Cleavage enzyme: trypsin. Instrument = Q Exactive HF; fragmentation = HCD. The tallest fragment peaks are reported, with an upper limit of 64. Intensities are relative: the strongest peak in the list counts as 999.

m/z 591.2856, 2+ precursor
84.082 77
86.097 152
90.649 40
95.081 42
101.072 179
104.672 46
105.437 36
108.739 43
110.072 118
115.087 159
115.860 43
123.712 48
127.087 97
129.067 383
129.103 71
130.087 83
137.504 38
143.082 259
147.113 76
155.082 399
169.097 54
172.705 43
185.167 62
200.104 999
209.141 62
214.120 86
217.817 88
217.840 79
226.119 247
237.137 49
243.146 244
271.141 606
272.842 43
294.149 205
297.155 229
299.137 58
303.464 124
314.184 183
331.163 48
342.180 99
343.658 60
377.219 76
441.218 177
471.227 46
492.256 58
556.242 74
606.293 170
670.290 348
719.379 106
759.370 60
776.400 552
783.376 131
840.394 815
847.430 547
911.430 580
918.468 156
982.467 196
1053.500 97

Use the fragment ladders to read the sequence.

With a charge of 2+, the precursor at m/z 591.2856 amounts to 1180.557 Da as a neutral molecule.

We read the y series from the C-terminus, starting from water plus a proton (19.018):
y1 147.113: +128.095 = K
y2 294.149: +147.036 = M(+15.99)
y3 441.218: +147.069 = F
y4 556.242: +115.024 = D
y5 670.290: +114.048 = N
y6 783.376: +113.086 = L/I
y7 840.394: +57.018 = G
y8 911.430: +71.036 = A
y9 982.467: +71.037 = A
y10 1053.500: +71.033 = A
MH+ minus the last y ion: 128.06 = perhaps Q, or A + G (order unknown)

Here is the b series, read from the N-terminus and starting from a proton (1.007):
b ion 129.067: +128.060 = perhaps Q, or A + G (order unknown)
b ion 200.104: +71.037 = A
b ion 271.141: +71.037 = A
b ion 342.180: +71.039 = A

What the steps support is {128.060}AAAGLNDFM(+15.99)K; they leave the rest open. Each L may be isoleucine.

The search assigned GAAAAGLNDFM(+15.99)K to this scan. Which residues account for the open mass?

128.060 = GA (calculated 128.059)
The whole peptide comes to 1180.555 Da, against 1180.557 measured.

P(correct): 99%
Fragment ions:
mz,ion
84.082,Imm-K-17
86.097,Imm-L/I
101.072,a2
115.087,int AA-28
129.067,b2
129.103,y1-18
130.087,y1-17
143.082,int AA
147.113,y1
200.104,b3
214.120,int AAA
243.146,a4
271.141,b4
294.149,y2
314.184,a5
342.180,b5
377.219,y3-64
441.218,y3
556.242,y4
606.293,y5-64
670.290,y5
719.379,y6-64
776.400,y7-64
783.376,y6
840.394,y7
847.430,y8-64
911.430,y8
918.468,y9-64
982.467,y9
1053.500,y10